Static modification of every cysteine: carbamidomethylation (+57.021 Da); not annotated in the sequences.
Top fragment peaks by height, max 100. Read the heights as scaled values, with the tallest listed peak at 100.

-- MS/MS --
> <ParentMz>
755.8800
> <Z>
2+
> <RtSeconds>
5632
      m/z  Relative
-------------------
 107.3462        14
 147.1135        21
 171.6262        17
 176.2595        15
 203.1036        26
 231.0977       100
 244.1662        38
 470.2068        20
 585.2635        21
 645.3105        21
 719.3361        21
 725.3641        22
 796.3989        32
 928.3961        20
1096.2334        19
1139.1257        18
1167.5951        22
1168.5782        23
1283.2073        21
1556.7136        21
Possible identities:
1. TELSNGLAGVVCYK [fairly high, 90%]
Formula: C65H107N17O22S
Bond coverage: 6 of 13
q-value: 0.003
Protein match: Complement factor I (Cfi, Q61129)
Position in protein: 208-221
Species: Mus musculus
Precursor neutral mass: 1509.745 Da
Residues whose order the peaks leave open: T1-E2, S4-L7, G9-V11, C12-Y13
Ions assigned: 147.1135 -> y1, 203.1036 -> a2, 231.0977 -> b2, 470.2068 -> y3, 725.3641 -> y6, 796.3989 -> y7, 1167.5951 -> y11

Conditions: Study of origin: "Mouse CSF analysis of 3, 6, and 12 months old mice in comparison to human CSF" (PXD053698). Organisms in this study: Homo sapiens and Mus musculus. Recorded for this sample: material: cerebrospinal fluid. The peptides result from digestion with trypsin. The peptide ions were fragmented by HCD; the mass spectrometer was Q Exactive.